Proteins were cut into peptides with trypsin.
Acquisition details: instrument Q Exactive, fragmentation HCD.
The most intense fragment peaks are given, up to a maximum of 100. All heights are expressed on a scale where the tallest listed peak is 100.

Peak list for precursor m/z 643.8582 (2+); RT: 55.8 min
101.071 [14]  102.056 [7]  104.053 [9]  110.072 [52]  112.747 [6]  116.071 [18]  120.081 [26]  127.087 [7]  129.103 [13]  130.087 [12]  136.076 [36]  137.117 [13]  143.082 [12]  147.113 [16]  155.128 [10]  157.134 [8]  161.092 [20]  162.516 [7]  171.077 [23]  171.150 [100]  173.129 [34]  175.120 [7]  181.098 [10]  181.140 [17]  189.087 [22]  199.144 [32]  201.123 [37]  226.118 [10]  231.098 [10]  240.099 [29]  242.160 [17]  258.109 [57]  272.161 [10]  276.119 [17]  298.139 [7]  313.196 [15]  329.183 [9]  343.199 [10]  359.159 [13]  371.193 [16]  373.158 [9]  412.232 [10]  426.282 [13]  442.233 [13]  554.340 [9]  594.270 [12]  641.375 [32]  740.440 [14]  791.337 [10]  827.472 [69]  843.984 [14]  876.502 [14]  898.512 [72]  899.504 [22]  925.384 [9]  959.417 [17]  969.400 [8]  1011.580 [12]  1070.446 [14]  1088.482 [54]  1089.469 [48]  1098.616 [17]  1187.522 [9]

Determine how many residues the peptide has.
13 residues.

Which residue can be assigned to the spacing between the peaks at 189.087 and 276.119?
The distance between the peaks is 87.032, which fits the residue mass of serine (S), 87.032.

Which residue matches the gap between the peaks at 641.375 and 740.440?
Gap: 99.065 | Match: valine (V) | Residue mass: 99.068

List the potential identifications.
- STSLASVSQLASK(+8) (almost certain, 99%)

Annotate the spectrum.
y9 = 898.51; y8 = 827.47; b3-H2O = 258.11; y6 = 641.38; b2-H2O = 171.08; b2 = 189.09; a2 = 161.09; y11 = 1098.62; b3 = 276.12; y2 = 242.16; b4-H2O = 371.19; y3 = 313.20; imm. Q = 101.07; y7 = 740.44; b5-H2O = 442.23; y4 = 426.28; y1-H2O = 137.12; int(SLA) = 272.16; y1 = 155.13; int(SQL) = 329.18; y5 = 554.34

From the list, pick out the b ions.
b2 and b3.

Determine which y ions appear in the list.
y1, y2, y3, y4, y5, y6, y7, y8, y9 and y11.

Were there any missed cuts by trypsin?
No site was missed.